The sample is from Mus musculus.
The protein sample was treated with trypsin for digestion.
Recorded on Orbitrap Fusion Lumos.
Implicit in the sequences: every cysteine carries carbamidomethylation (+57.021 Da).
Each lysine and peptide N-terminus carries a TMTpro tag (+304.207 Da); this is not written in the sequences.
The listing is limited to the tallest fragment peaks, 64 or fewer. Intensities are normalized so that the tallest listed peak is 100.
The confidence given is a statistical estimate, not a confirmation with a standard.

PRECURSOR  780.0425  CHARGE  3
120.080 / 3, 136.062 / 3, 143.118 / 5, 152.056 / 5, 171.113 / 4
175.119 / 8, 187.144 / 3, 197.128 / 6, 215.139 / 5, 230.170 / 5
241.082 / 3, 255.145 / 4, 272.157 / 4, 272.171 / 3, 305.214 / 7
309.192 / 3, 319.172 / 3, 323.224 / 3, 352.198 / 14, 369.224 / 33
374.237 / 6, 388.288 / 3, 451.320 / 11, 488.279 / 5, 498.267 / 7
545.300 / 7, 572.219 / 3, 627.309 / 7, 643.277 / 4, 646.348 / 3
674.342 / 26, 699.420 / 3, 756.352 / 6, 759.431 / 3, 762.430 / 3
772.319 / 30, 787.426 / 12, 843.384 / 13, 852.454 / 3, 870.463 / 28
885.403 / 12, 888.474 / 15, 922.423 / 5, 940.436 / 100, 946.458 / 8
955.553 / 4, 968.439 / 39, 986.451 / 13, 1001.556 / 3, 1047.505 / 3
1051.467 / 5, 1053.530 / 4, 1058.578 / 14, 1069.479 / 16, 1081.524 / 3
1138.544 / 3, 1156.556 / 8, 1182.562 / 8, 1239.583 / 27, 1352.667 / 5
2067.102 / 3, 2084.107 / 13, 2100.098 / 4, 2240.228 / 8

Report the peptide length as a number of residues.
It has 19 residues.

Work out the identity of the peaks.
940.436 -> y8 | 968.439 -> b7-H2O | 369.224 -> y3 | 772.319 -> b5 | 1239.583 -> y11 | 674.342 -> b5-H3PO4 | 1069.479 -> y9 | 888.474 -> b7-H3PO4 | 352.198 -> y3-NH3 | 1058.578 -> b9-H3PO4 | 986.451 -> b7 | 843.384 -> y7 | 885.403 -> b6 | 787.426 -> b6-H3PO4 | 1182.562 -> y10 | 175.119 -> y1 | 1156.556 -> b9 | 627.309 -> y5 | 305.214 -> whole tag | 498.267 -> y4 | 545.300 -> b4-H3PO4 | 756.352 -> y6 | 197.128 -> int. LT-H2O | 1051.467 -> y9-H2O | 143.118 -> int. LG-CO | 215.139 -> int. LT | 1352.667 -> y12 | 488.279 -> b3-H3PO4 | 922.423 -> y8-H2O | 643.277 -> b4 | 255.145 -> y2-NH3 | 171.113 -> int. LG | 1138.544 -> b9-H2O | 272.171 -> y2 | 1081.524 -> b8-H2O | 1001.556 -> b8-H3PO4 | 187.144 -> int. LT-CO | 572.219 -> int. PSEEE

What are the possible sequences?
1. S(ph)GGGELTLGLEPSEEEPPR, confident, 99%

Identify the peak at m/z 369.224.
At m/z 369.224: y3, corresponding to the last 3 residues (PPR), charge 1+.

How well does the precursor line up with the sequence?
m/z calculated: 780.0427. Resulting error: -0.2 ppm.